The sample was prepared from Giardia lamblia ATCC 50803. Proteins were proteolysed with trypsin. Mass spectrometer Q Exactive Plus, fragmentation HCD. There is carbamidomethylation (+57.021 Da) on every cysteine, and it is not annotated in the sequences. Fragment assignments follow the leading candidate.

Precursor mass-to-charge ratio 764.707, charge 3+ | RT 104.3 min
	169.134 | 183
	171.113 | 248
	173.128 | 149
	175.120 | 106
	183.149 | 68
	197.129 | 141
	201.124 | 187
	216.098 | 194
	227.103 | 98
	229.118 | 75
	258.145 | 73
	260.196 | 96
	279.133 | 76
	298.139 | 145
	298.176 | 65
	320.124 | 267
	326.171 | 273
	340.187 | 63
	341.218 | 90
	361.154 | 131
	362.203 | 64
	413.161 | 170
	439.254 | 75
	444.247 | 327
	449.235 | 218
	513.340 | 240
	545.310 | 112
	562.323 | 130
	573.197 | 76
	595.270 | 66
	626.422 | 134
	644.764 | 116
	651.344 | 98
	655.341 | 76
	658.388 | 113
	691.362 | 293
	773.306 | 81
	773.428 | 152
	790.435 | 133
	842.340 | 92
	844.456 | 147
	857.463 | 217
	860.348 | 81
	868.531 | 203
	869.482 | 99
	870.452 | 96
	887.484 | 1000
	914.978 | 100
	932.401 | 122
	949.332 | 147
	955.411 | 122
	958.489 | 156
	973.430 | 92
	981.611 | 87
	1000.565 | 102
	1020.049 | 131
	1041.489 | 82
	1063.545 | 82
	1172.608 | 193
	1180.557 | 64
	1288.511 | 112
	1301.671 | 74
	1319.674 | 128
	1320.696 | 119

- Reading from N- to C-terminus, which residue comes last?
  Lysine, symbol K.

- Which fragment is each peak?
  y3 (362.20); y4 (449.24); y5 (562.32); y6 (691.36); y7 (790.44); y8 (887.48); y8++ (444.25); y9 (1000.57); y11 (1172.61); y12 (1319.67); b2 (201.12); b3 (361.15); b7 (773.31); b8 (860.35); b9 (973.43); y8-H2O (869.48); y8-NH3 (870.45); y12-H2O (1301.67); y12-H2O++ (651.34); b8-H2O (842.34); b9-H2O (955.41); a2 (173.13); int. PV-CO (169.13); int. PV (197.13); int. NT (216.10); int. DL (229.12); int. PAE (298.14); int. FGD (320.12); int. DLP (326.17); int. LPVE (439.25)

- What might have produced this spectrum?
    SLCPAEDSIFGDLPVELSNTK (confident)

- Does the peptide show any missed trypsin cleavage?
  Zero missed sites.

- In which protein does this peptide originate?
  phenylalanine--tRNA ligase (GL50803_0016760, A8BZ27, Giardia intestinalis), residues 431 to 451.

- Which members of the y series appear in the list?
  y3, y4, y5, y6, y7, y8, y9, y11 and y12.

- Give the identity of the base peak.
  The peak at m/z 887.484 is assigned to y8, which represents the last 8 residues (PVELSNTK), charge 1+.